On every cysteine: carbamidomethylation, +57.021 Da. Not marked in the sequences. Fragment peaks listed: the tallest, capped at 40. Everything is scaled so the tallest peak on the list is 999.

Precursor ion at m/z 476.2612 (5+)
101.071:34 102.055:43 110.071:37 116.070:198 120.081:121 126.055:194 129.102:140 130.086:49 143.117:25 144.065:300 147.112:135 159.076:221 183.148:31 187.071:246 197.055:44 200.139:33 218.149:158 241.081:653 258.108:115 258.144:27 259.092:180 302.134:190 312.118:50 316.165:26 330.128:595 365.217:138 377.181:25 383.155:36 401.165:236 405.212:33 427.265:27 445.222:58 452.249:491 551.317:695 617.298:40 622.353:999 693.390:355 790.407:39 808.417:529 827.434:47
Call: KQGLEQFINKVAGHPLAQNER [60%]
Neutral mass: 2376.270 Da
Ion assignments:
y5	617.298
y7	827.434
b4	427.265
y7-H2O^2+	405.212
b2-H2O^2+	120.081
imm Q	101.071
imm E	102.055
imm H	110.071

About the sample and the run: Sample: Homo sapiens. Conditions of this sample: strain: HEK293T; material: cells, streptavidin pull-down of biotinylated proteins; treatment: biotin; dose: 500 µM biotin; time: 3 h biotin labelling; medium: DMEM with 10% fetal bovine serum. Protease: trypsin. Measured on LTQ Orbitrap Velos (HCD).